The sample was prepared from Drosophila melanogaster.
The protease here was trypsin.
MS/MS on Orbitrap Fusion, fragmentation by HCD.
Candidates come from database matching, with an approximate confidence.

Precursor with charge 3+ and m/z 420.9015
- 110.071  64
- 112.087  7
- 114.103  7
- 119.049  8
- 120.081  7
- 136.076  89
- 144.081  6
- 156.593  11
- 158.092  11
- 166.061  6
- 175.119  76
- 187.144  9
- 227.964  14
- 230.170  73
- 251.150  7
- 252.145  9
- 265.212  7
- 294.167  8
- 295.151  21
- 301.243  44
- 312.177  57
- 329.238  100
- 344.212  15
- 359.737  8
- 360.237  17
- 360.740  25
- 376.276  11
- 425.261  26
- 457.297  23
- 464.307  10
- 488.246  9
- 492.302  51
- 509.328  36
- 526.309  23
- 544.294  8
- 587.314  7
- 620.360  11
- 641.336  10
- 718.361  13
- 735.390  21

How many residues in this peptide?
8 residues long.

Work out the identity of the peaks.
110.071 is imm. H | 112.087 is imm. R-NH3 | 136.076 is imm. Y | 156.593 is y2 2+ | 158.092 is y1-NH3 | 175.119 is y1 | 230.170 is cleaved tag | 251.150 is int(IH) | 294.167 is y2-H2O | 295.151 is y2-NH3 | 301.243 is a1 | 312.177 is y2 | 329.238 is b1 | 425.261 is y3 | 464.307 is a2 | 492.302 is b2 | 526.309 is y4 | 620.360 is b3 | 641.336 is y5 | 718.361 is b4-NH3 | 735.390 is b4

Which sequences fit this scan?
(tmt)-VYQDTIHR
Assignment confidence: near certain, 99%

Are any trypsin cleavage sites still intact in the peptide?
No, none.

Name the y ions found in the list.
y1, y2, y3, y4 and y5.

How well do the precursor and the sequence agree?
Computed m/z 420.9015, giving +0.1 ppm error.